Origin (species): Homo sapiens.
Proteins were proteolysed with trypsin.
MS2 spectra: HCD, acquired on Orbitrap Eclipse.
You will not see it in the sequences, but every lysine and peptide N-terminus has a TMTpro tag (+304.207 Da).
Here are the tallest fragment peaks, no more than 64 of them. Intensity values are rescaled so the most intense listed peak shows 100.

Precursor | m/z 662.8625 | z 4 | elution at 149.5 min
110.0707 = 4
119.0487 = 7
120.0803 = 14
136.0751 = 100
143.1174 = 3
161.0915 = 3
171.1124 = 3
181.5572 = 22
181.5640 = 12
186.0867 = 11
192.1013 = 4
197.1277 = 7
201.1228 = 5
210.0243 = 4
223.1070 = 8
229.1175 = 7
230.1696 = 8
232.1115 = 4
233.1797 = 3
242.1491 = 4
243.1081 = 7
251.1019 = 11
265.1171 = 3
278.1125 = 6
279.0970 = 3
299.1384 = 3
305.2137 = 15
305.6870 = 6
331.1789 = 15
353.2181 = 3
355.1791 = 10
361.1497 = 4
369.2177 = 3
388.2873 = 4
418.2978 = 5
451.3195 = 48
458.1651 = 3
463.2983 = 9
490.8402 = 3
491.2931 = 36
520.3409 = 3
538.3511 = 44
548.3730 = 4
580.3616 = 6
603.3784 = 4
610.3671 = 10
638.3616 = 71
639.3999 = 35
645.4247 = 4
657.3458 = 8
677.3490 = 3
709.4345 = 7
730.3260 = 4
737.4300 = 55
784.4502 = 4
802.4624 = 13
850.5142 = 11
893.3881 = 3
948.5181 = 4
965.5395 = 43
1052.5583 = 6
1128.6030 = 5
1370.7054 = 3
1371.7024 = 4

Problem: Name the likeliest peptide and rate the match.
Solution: WFVLDYNAGLLSYYTSK, 99%

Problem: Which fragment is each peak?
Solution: 120.08 imm. F | 136.08 imm. Y | 143.12 int GL-CO | 171.11 int GL | 186.09 int NA | 201.12 int LS | 223.11 int SY-CO | 229.12 int LD | 242.15 int AGL | 243.11 int NAG | 251.10 int SY | 265.12 int YT | 278.11 int YN | 279.10 int DY | 305.21 intact tag | 451.32 y1 | 463.30 a1 | 491.29 b1 | 520.34 y2-H2O | 538.35 y2 | 610.37 a2 | 638.36 b2 | 639.40 y3 | 709.43 a3 | 737.43 b3 | 784.45 y4-H2O | 802.46 y4 | 850.51 b4 | 965.54 b5 | 1052.56 y6 | 1128.60 b6 | 1370.71 b9 | 1371.70 b9 isotope

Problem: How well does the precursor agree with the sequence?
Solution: The calculated m/z is 662.8619, so the error is +1.0 ppm.

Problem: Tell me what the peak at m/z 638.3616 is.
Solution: At m/z 638.3616 the ion is b2, which denotes the first 2 residues (WF), charge 1+.